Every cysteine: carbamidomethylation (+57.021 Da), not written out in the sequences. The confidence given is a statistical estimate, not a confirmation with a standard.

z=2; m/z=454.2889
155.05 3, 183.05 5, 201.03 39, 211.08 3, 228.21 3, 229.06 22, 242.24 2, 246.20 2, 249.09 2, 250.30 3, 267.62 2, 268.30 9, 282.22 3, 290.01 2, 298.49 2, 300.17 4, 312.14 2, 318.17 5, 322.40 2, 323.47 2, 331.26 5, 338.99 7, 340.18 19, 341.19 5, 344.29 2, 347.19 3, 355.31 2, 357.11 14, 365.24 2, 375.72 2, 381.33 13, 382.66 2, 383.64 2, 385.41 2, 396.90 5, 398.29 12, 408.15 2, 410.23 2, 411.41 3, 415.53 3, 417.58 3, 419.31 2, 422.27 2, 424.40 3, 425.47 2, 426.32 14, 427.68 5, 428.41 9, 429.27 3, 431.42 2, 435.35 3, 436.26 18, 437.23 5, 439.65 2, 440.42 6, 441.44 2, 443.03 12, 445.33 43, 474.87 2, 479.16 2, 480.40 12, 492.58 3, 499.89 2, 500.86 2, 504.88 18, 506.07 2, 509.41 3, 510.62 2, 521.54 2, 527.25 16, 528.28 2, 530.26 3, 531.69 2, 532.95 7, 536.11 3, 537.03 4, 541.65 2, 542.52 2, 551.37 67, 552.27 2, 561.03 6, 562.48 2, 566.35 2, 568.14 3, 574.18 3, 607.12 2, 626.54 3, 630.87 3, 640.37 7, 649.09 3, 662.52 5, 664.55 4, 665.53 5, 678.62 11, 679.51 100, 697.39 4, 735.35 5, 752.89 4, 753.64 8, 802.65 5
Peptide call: DLQAVILK(+8)
Certainty: near certain
Competing matches: none
Mods: a heavy SILAC label on K8 | Elemental formula: C35[13C]6H74N8[15N]2O12 | Calculated mass: 906.5630 Da | Matched intensity: 55% | Backbone bonds with an ion: 6 of 7 | Species: Staphylococcus aureus | Neutral mass: 906.563 Da | Residues the ladder does not order: D1-L2
Fragment annotation: 155.05 = y1 | 268.30 = y2 | 381.33 = y3 | 480.40 = y4 | 551.37 = y5 | 679.51 = y6 | 229.06 = b2 | 357.11 = b3 | 428.41 = b4 | 527.25 = b5 | 640.37 = b6 | 211.08 = b2-H2O | 340.18 = b3-NH3 | 410.23 = b4-H2O | 201.03 = a2 | 445.33 = parent-H2O^2+ | 429.27 = b4 isotope | 528.28 = b5 isotope | 552.27 = y5 isotope

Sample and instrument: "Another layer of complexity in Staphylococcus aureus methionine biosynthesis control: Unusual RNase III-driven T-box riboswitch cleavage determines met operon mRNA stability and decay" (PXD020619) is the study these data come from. In terms of species, the sample is from Staphylococcus aureus subsp. aureus str. Newman. Protease used: trypsin. Spectra were acquired by CID fragmentation. MS2 resolution: low (0.5 m/z tolerance).